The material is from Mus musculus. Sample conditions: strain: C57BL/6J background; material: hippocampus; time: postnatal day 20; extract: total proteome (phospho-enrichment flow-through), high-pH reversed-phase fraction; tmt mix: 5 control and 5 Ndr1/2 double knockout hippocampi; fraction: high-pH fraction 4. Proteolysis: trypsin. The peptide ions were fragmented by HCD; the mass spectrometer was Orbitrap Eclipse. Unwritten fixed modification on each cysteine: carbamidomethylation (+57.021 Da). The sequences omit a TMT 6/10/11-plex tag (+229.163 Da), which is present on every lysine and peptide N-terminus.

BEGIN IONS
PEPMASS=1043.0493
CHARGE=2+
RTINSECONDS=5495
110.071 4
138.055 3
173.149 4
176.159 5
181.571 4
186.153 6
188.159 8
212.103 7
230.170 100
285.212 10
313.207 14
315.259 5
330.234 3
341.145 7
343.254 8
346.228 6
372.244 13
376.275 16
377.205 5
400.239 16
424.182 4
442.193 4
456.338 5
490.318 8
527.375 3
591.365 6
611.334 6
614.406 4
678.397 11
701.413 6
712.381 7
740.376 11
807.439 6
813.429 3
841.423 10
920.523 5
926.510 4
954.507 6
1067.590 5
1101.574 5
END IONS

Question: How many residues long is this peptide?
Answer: The peptide is 14 residues long.

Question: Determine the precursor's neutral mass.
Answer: The m/z less the proton mass (1.00728), all multiplied by 2, is 2084.084 Da.

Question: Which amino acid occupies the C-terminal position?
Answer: K, lysine.

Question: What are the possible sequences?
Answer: M[Oxidation]SPNETLFLESTNK 99%

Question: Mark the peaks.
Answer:
y1 376.275
y2 490.318
y3 591.365
y4 678.397
y5 807.439
y6 920.523
y7 1067.590
b1 377.205
b2-CH4SO 400.239
b4-CH4SO 611.334
b5-CH4SO 740.376
b6-CH4SO 841.423
b7-CH4SO 954.507
b8-CH4SO 1101.574
tag ion 230.170

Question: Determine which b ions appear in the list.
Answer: b1.

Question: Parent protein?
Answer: Ras-related GTP-binding protein C (Rragc, Q99K70), residues 84 to 97.

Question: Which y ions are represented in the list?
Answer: y1, y2, y3, y4, y5, y6 and y7.